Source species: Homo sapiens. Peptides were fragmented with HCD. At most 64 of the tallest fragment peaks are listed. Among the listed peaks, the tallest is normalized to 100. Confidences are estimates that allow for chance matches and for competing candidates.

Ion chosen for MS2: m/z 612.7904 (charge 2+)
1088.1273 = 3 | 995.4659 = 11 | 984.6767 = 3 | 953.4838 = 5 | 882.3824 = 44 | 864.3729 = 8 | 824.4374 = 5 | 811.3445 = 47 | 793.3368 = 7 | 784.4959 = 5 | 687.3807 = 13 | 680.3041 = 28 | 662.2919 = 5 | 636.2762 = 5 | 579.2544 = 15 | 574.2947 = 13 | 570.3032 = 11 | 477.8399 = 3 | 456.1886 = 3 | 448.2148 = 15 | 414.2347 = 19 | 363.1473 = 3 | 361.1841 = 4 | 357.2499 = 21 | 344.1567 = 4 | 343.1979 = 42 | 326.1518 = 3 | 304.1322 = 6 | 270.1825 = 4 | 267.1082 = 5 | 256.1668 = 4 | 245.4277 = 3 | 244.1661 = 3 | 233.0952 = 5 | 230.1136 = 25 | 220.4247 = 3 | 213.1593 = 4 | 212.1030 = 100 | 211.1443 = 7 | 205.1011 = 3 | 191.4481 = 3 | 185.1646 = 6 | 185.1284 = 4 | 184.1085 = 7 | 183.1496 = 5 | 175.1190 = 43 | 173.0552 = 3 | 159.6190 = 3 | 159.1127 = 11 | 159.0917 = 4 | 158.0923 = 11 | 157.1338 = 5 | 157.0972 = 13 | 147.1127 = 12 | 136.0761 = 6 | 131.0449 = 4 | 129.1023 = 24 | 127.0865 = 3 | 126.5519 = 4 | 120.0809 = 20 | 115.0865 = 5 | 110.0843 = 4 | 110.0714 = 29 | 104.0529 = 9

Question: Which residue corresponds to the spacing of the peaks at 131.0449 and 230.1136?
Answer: The gap is 99.0687, which matches valine (V), residue mass 99.0684.

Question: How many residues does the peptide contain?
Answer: The peptide is 11 residues long.

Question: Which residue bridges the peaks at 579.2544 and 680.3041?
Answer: Subtraction gives 101.0497, which matches the residue mass of threonine (T) (101.0477).

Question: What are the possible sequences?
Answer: {"(carb)-SVLAMTMSGER": 0.99}

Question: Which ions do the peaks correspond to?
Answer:
- 175.1190: y1
- 361.1841: y3
- 448.2148: y4
- 579.2544: y5
- 680.3041: y6
- 811.3445: y7
- 882.3824: y8
- 995.4659: y9
- 131.0449: b1
- 230.1136: b2
- 343.1979: b3
- 414.2347: b4
- 158.0923: y1-NH3
- 344.1567: y3-NH3
- 662.2919: y6-H2O
- 793.3368: y7-H2O
- 864.3729: y8-H2O
- 212.1030: b2-H2O
- 157.1338: LA-CO internal
- 185.1284: LA internal
- 185.1646: VL-CO internal
- 205.1011: MT-CO internal
- 213.1593: VL internal
- 233.0952: MT internal
- 304.1322: AMT internal
- 104.0529: M immonium

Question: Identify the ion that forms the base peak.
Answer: The ion observed at m/z 212.1030 is b2-H2O. It represents the first 2 residues (SV), charge 1+ after loss of water.

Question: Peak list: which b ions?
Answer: b1, b2, b3 and b4.

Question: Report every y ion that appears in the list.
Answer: y1, y3, y4, y5, y6, y7, y8 and y9.

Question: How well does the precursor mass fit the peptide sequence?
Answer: The error is +2.0 ppm, given a calculated m/z of 612.7892.